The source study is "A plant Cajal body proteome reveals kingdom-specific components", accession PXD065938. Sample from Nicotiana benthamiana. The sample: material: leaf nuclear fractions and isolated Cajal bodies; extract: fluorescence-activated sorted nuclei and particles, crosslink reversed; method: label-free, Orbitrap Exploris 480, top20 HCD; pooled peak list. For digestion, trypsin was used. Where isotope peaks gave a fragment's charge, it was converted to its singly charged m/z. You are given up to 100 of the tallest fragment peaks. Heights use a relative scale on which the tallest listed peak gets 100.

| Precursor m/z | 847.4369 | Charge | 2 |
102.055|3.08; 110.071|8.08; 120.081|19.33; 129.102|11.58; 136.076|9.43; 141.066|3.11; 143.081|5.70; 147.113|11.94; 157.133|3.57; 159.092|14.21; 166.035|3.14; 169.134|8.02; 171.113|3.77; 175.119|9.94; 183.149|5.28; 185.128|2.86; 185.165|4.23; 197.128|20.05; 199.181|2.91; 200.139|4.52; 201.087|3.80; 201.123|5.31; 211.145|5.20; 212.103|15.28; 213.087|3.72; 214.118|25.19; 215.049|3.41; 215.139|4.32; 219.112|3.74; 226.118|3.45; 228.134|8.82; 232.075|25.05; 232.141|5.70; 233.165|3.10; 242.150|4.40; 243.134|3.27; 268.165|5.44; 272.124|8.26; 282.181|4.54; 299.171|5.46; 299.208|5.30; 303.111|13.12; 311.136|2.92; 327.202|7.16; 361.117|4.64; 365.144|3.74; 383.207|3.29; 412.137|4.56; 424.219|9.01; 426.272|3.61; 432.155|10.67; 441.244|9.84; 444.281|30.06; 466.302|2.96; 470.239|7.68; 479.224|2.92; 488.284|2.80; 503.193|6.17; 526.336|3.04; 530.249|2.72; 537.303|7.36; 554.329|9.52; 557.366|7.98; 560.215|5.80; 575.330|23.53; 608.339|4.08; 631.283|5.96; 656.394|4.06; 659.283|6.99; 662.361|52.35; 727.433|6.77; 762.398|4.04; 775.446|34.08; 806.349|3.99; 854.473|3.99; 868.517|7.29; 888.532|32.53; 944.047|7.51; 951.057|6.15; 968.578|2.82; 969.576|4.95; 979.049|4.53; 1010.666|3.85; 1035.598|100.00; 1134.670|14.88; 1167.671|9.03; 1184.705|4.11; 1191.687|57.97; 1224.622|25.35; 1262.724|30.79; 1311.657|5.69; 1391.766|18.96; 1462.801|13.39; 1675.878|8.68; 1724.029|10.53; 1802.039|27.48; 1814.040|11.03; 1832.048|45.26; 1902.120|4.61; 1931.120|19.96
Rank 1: [Delta:H(2)C(2)]-VAWSPDGTFVGVAFSK
Certainty: 0.40
Alternatives: another sequence or form (0.60)
Matched peaks:
120.08	immonium F
129.10	y1-H2O
147.11	y1
159.09	immonium W
169.13	a2
197.13	b2
383.21	b3
470.24	b4
608.34	y6
854.47	y8
1224.62	y12
1311.66	y13